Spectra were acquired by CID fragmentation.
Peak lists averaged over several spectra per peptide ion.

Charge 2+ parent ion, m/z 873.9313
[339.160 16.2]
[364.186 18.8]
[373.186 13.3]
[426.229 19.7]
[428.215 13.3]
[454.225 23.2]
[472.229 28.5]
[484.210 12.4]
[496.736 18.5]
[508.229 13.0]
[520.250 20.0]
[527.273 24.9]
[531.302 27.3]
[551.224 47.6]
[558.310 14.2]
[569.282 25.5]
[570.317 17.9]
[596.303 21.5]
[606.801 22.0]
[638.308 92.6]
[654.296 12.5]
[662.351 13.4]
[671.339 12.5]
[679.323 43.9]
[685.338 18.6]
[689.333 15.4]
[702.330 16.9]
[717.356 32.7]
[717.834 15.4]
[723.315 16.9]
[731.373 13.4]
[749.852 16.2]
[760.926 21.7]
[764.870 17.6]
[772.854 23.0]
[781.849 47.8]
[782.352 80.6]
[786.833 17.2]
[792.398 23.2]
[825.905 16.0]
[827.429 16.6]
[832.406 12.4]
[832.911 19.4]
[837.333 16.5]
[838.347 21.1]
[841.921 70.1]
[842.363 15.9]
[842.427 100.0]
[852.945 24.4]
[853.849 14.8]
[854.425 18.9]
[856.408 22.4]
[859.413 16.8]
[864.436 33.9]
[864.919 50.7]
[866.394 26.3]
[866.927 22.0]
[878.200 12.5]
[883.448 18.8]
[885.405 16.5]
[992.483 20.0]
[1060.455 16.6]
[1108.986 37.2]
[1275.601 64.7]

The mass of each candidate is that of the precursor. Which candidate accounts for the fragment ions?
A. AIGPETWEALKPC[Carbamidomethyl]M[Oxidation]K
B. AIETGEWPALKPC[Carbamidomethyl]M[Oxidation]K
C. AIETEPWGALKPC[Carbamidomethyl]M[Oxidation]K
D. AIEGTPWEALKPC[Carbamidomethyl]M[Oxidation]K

Result: D, AIEGTPWEALKPC[Carbamidomethyl]M[Oxidation]K. b and y ions matched to peaks: 7 for A, 8 for B, 5 for C and 11 for D.

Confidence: 0.99
Peak annotations: 551.22 y4 | 679.32 y5 | 792.40 y6 | 992.48 y8 | 496.74 y8++ | 1275.60 y10 | 638.31 y10++ | 717.36 y12++ | 781.85 y13++ | 472.23 b5 | 569.28 b6 | 685.34 y12-CH4SO++ | 749.85 y13-CH4SO++ | 772.85 y13-H2O++ | 454.23 b5-H2O | 866.39 b8-H2O | 841.92 parent-CH4SO++ | 864.92 parent-H2O++ | 484.21 internal PWEA | 782.35 y13++ isotope | 842.43 parent-CH4SO++ isotope